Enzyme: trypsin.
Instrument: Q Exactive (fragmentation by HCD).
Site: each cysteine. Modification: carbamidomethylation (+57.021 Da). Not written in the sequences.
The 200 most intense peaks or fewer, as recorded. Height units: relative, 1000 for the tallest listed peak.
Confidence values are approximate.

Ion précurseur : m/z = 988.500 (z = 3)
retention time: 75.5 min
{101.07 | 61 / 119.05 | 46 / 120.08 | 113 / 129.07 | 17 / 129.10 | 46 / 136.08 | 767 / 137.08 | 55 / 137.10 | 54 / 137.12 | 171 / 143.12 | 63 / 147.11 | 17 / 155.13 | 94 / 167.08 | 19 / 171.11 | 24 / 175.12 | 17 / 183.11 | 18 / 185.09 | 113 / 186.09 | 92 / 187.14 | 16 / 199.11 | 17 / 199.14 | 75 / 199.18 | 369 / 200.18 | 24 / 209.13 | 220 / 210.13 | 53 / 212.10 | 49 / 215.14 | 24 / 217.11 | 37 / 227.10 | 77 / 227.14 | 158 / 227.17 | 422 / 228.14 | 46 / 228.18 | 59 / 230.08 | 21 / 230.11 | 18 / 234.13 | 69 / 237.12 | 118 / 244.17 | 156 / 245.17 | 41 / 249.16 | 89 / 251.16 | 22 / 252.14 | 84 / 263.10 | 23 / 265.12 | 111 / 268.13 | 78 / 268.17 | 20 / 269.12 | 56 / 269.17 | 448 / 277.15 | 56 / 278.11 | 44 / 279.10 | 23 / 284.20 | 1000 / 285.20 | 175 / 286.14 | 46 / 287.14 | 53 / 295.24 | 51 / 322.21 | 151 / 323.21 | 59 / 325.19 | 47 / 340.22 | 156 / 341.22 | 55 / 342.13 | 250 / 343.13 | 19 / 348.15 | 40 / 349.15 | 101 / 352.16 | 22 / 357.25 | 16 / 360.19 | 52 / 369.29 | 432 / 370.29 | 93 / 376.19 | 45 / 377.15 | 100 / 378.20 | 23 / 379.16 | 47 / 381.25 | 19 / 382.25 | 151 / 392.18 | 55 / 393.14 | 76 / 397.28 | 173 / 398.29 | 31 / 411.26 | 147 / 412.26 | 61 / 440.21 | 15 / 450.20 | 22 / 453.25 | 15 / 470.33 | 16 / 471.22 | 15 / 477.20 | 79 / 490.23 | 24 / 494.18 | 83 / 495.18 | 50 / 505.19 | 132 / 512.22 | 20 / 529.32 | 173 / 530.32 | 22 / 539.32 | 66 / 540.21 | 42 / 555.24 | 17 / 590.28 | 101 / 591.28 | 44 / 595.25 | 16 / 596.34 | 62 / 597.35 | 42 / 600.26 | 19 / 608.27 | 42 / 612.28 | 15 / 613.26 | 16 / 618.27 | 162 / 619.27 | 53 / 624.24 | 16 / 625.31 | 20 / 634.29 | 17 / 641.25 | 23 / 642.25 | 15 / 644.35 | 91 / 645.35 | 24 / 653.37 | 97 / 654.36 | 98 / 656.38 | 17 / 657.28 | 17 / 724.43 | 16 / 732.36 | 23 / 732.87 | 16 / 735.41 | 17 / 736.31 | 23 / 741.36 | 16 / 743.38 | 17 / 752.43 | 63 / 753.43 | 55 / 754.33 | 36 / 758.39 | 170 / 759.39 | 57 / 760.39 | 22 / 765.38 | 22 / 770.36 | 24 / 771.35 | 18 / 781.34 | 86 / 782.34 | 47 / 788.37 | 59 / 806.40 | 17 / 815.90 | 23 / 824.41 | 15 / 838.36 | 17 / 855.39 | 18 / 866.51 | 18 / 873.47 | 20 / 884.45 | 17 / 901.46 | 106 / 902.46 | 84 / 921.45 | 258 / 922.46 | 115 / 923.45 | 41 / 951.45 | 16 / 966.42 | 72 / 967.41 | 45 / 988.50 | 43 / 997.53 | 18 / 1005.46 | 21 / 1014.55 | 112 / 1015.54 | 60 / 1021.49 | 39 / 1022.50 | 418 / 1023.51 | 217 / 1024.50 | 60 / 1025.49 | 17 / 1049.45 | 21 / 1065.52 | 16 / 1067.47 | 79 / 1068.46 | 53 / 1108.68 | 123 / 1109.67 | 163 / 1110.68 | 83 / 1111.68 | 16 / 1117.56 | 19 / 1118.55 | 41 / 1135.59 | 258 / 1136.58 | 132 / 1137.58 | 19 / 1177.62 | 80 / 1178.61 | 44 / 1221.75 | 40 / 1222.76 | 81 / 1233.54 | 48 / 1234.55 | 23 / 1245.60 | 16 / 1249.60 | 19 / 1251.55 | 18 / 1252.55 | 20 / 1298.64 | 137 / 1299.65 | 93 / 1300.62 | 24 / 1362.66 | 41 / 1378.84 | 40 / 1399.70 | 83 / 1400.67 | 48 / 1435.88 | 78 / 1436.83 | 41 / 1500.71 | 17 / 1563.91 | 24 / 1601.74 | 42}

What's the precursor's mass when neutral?
Applying (m/z − 1.00728) × 3 yields 2962.478 Da.

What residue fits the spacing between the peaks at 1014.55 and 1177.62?
The gap amounts to 163.07; the matching residue is tyrosine (Y) at residue mass 163.06.

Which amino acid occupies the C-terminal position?
K, that is, lysine.

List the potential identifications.
LLGLPEDYLYGQTTTYLTYNDFINK[Label:13C(6)15N(2)]
ID confidence: 99%
Other contenders: none

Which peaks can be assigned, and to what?
m/z 155.13: y1
m/z 269.17: y2
m/z 382.25: y3
m/z 529.32: y4
m/z 644.35: y5
m/z 758.39: y6
m/z 921.45: y7
m/z 1022.50: y8
m/z 1135.59: y9
m/z 1298.64: y10
m/z 1399.70: y11
m/z 227.17: b2
m/z 284.20: b3
m/z 397.28: b4
m/z 901.46: b8
m/z 1014.55: b9
m/z 1177.62: b10
m/z 137.12: y1-18
m/z 251.16: y2-18
m/z 252.14: y2-17
m/z 741.36: y6-17
m/z 199.18: a2
m/z 369.29: a4
m/z 873.47: a8
m/z 988.50: parent^3
m/z 143.12: internal LG-28
m/z 171.11: internal LG
m/z 186.09: internal GQ
m/z 187.14: internal LT-28
m/z 199.11: internal PE-28
m/z 212.10: internal QT-18
m/z 215.14: internal LT
m/z 227.10: internal PE
m/z 230.08: internal ND
m/z 230.11: internal QT
m/z 237.12: internal TY-28
m/z 249.16: internal YL-28
m/z 263.10: internal DF
m/z 265.12: internal TY
m/z 268.17: internal GLP
m/z 269.12: internal GQT-18
m/z 277.15: internal YL
m/z 278.11: internal YN
m/z 279.10: internal DY
m/z 287.14: internal GQT
m/z 342.13: internal PED
m/z 349.15: internal YGQ
m/z 360.19: internal TYL-18
m/z 377.15: internal NDF
m/z 378.20: internal TYL
m/z 379.16: internal TYN
m/z 381.25: internal LGLP
m/z 392.18: internal DYL
m/z 393.14: internal YND
m/z 440.21: internal YLY
m/z 450.20: internal YGQT
m/z 490.23: internal NDFI
m/z 494.18: internal TYND
m/z 505.19: internal PEDY
m/z 540.21: internal YNDF
m/z 618.27: internal PEDYL
m/z 781.34: internal PEDYLY
m/z 101.07: imm Q
m/z 120.08: imm F
m/z 136.08: imm Y
m/z 137.08: imm Y+i
m/z 200.18: a2+i
m/z 228.18: b2+i
m/z 285.20: b3+i
m/z 370.29: a4+i
m/z 398.29: b4+i
m/z 495.18: internal TYND+i
m/z 530.32: y4+i
m/z 619.27: internal PEDYL+i
m/z 645.35: y5+i
m/z 782.34: internal PEDYLY+i
m/z 902.46: b8+i
m/z 922.46: y7+i
m/z 1023.51: y8+i
m/z 1136.58: y9+i
m/z 1137.58: y9+2i
m/z 1178.61: b10+i
m/z 1299.65: y10+i

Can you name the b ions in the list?
b2, b3, b4, b8, b9 and b10.

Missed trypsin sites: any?
The peptide contains none.